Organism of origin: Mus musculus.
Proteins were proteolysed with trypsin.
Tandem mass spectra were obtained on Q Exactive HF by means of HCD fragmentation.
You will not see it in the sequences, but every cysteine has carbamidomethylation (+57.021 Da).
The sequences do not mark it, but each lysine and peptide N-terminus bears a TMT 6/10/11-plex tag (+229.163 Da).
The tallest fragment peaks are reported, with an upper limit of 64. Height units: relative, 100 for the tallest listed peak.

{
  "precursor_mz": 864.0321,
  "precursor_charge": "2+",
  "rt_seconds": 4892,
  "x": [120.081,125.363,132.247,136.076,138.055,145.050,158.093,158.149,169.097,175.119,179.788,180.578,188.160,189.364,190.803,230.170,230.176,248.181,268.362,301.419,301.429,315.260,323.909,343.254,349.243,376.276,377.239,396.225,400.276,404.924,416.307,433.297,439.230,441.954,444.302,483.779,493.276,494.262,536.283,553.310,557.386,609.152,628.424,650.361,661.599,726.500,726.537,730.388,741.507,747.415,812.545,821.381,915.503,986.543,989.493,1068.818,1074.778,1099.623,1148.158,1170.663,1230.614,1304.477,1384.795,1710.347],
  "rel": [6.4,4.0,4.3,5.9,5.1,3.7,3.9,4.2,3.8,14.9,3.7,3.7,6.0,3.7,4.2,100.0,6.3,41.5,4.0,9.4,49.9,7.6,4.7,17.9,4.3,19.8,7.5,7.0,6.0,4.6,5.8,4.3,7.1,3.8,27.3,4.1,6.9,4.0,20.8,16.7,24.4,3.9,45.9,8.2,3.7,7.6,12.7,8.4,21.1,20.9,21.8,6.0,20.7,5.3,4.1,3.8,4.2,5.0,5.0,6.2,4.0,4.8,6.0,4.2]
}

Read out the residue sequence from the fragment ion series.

A precursor at m/z 864.0321 with charge 2+ means a neutral mass of 1726.050 Da.

From the C-terminus, the y series, with water plus one proton (19.018) as its origin:
y1 175.119: +156.101 = R
y? 553.310: +378.191 = a stretch that the mass alone does not identify
y? 650.361: +97.051 = P
y? 747.415: +97.054 = P
y? 915.503: +168.088 = a gap that may be A + P (this step gives no order)
y? 986.543: +71.040 = A
y? 1099.623: +113.080 = L/I
y? 1170.663: +71.040 = A
y? 1384.795: +214.132 = a gap that may be L/I + T (this step gives no order)
Final y -> MH+: 342.26 = L/I with the terminal +229.16

b ladder (N-terminus first), start = proton (1.007):
b1 343.254: +342.247 = L/I with the terminal +229.16
b2 444.302: +101.048 = T
b3 557.386: +113.084 = L/I
b4 628.424: +71.038 = A
b5 741.507: +113.083 = L/I
b6 812.545: +71.038 = A

Result: LTLALA{168.088}PP{378.191}R, incomplete where a mass is shown. Leu and Ile weigh the same, so both are written L.

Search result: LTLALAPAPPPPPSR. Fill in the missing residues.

- PA: calculated 168.090, observed 168.088
- PPPS: calculated 378.190, observed 378.191
Whole peptide: calculated 1726.034 Da, measured 1726.050.

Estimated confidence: 90%
What each peak is:
230.170: cleaved tag
628.424: b4
444.302: b2
557.386: b3
812.545: b6
741.507: b5
747.415: y7
536.283: y5-NH3
915.503: y9
343.254: b1
553.310: y5
175.119: y1
730.388: y7-NH3
650.361: y6
315.260: a1
439.230: y4-NH3
1170.663: y12
1384.795: y14
416.307: a2
986.543: y10
1099.623: y11
158.093: y1-NH3
169.097: internal AP